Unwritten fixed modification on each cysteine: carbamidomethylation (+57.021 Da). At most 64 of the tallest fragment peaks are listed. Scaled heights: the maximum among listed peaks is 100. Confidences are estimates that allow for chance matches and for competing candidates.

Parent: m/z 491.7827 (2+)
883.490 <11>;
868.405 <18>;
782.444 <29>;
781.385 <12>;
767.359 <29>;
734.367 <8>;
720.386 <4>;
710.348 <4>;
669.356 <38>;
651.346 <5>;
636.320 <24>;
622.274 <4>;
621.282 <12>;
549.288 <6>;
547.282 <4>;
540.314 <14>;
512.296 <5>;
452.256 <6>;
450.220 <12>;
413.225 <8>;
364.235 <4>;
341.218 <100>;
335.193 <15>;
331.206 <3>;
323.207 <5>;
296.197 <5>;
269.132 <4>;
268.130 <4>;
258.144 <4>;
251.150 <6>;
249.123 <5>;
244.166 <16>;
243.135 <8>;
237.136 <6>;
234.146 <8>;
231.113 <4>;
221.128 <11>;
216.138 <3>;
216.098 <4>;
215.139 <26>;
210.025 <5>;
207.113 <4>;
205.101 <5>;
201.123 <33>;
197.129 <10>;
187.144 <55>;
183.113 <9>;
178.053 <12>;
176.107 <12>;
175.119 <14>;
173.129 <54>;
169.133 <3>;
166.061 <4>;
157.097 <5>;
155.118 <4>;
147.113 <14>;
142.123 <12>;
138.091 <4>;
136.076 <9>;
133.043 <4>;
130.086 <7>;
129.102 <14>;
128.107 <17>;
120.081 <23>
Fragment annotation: y1+ +K 147.113; y2+ +P 244.166; y3+ +P 341.218; y5+ +AQ 540.314; y6+ +E 669.356; y7+ +I 782.444; y8+ +T 883.490; b2+ +VT 201.123; y1-H2O+ 129.102; y1-NH3+ 130.086; y3-H2O+ 323.207; y6-H2O+ 651.346; b2-H2O+ 183.113; b3-H2O+ 296.197; a2+ 173.129; int(TI-CO) 187.144; int(TI-H2O) 197.129; int(TI) 215.139; int(IE) 243.135
Ranking:
- VTIEAQPPK, probability 99%
PTMs: none; Mass error: +1.4 ppm; Matched intensity: 55%; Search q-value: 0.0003

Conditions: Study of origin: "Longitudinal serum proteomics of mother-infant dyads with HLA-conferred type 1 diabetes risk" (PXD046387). The biological source of the sample is Homo sapiens. Sample details: material: serum; clinical group: HLA-conferred type 1 diabetes risk; time: time of delivery. Enzyme: trypsin. The measurements used Q Exactive HF as the mass spectrometer and HCD for fragmentation.